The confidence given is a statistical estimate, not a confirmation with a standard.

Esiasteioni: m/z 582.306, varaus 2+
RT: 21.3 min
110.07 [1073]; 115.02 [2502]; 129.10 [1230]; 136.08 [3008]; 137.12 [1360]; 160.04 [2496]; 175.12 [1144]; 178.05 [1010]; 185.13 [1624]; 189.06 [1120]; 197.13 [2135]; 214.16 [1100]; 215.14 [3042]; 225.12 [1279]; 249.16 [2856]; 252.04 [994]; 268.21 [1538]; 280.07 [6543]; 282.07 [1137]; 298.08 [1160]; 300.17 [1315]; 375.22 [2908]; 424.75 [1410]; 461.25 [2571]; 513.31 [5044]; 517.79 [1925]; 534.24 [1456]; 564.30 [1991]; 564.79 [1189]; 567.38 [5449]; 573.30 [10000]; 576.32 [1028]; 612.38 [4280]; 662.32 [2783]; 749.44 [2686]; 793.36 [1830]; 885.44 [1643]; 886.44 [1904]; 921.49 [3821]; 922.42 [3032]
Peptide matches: {"ELGDHVTNLR[Label:13C(6)15N(4)]": "99%"}
Mods: a heavy SILAC label on R10
Share of listed intensity explained: 43%
Protein: Ferritin heavy chain (FTH1, P02794)
Protein positions: 148-157
Measured neutral mass: 1162.597 Da
Peak assignments:
m/z 185.13: y1
m/z 513.31: y4
m/z 612.38: y5
m/z 749.44: y6
m/z 375.22: y6++
m/z 921.49: y8
m/z 461.25: y8++
m/z 517.79: y9++
m/z 225.12: b2-H2O
m/z 534.24: b5-H2O
m/z 215.14: a2
m/z 573.30: prec-H2O++
m/z 110.07: imm(H)

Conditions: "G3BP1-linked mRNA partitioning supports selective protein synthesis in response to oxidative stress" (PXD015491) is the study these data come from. Biological source: Homo sapiens. Enzymatic digestion was performed using trypsin. MS instrument: Orbitrap Fusion Lumos | fragmentation: HCD.